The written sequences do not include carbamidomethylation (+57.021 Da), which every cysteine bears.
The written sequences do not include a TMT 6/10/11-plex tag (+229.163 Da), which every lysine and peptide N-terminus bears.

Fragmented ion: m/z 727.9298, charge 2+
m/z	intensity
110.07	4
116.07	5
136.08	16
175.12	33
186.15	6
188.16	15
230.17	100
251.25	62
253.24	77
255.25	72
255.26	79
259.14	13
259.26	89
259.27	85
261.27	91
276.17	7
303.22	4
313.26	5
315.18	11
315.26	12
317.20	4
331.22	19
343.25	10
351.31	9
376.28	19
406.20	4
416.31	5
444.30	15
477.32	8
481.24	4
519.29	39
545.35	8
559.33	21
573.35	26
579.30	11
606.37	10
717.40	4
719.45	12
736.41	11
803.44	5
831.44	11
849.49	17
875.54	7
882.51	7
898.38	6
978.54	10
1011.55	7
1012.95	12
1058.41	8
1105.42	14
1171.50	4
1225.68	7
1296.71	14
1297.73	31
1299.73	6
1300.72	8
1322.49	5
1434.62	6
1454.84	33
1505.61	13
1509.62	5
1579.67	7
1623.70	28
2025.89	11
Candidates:
1. TLEYLETK - 90%
Modifications: only the fixed ones
Formula: C61[13C]8H113N11[15N]2O20
Mass error: +1.1 ppm
Share of listed intensity explained: 25%
Taxon: Mytilus galloprovincialis
Observed mass: 1453.845 Da
Peak assignments:
110.07	4	?
116.07	5	?
136.08	16	imm(Y)
175.12	33	?
186.15	6	?
188.16	15	?
230.17	100	intact tag
251.25	62	?
253.24	77	?
255.25	72	?
255.26	79	?
259.14	13	?
259.26	89	?
259.27	85	?
261.27	91	?
276.17	7	?
303.22	4	a1
313.26	5	?
315.18	11	?
315.26	12	?
317.20	4	?
331.22	19	b1
343.25	10	?
351.31	9	?
376.28	19	y1
406.20	4	?
416.31	5	a2
444.30	15	b2
477.32	8	y2
481.24	4	?
519.29	39	?
545.35	8	a3
559.33	21	?
573.35	26	b3
579.30	11	?
606.37	10	y3
717.40	4	?
719.45	12	y4
736.41	11	b4
803.44	5	?
831.44	11	?
849.49	17	b5
875.54	7	?
882.51	7	y5
898.38	6	?
978.54	10	b6
1011.55	7	y6
1012.95	12	?
1058.41	8	?
1105.42	14	?
1171.50	4	?
1225.68	7	?
1296.71	14	?
1297.73	31	?
1299.73	6	?
1300.72	8	?
1322.49	5	?
1434.62	6	?
1454.84	33	precursor
1505.61	13	?
1509.62	5	?
1579.67	7	?
1623.70	28	?
2025.89	11	?

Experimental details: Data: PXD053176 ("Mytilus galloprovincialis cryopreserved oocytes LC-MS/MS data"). Sample species: Mytilus galloprovincialis. The protease here was trypsin. Spectra were acquired on LTQ Orbitrap Elite.